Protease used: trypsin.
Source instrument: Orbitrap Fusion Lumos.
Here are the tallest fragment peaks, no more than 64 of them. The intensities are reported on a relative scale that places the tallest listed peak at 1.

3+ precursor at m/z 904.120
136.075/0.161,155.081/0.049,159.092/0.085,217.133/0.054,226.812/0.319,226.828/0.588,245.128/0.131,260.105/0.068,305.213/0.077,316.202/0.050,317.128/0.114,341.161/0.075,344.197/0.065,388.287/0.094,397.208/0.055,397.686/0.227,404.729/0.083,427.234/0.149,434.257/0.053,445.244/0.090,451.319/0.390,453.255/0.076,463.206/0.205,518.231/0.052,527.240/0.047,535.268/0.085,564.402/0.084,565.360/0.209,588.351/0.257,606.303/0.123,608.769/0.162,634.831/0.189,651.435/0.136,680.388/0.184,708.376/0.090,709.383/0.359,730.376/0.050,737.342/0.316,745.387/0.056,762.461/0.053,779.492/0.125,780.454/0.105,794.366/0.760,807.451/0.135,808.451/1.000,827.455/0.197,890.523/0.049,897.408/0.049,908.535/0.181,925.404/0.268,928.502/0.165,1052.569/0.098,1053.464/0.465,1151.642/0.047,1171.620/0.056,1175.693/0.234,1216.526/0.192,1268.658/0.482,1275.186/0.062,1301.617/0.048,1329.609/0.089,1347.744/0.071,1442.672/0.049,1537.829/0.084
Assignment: [+304.2071]-DDAMGMQYLIPGWTFDNK[+304.2071]
P(correct): 99%
Modifications: a TMTpro tag on the N-terminus and a TMTpro tag on K18
Monoisotopic mass: 2709.3428 Da
Matched intensity: 45%
Residues whose order the peaks leave open: D1-D2, P11-W13
Peak labels: 451.319 y1, 565.360 y2, 680.388 y3, 827.455 y4, 928.502 y5, 1268.658 y8, 634.831 y8²⁺, 535.268 b2, 606.303 b3, 737.342 b4, 794.366 b5, 925.404 b6, 1053.464 b7, 1216.526 b8, 1329.609 b9, 897.408 a6, 1301.617 a9, 155.081 internal PG, 260.105 internal MQ, 317.128 internal GMQ, 341.161 internal PGW, 136.075 imm Y, 159.092 imm W, 305.213 intact tag
Probable second peptide in the scan: [+304.2071]-EGAFVPFVTLGDPGIEQSLK[+304.2071] (3+, m/z 904.84): 564.402 y2, 651.435 y3, 709.383 b4, 779.492 y4, 808.451 b5, 908.535 y5, 1052.569 b7, 1151.642 b8, 1175.693 y8, 1347.744 y10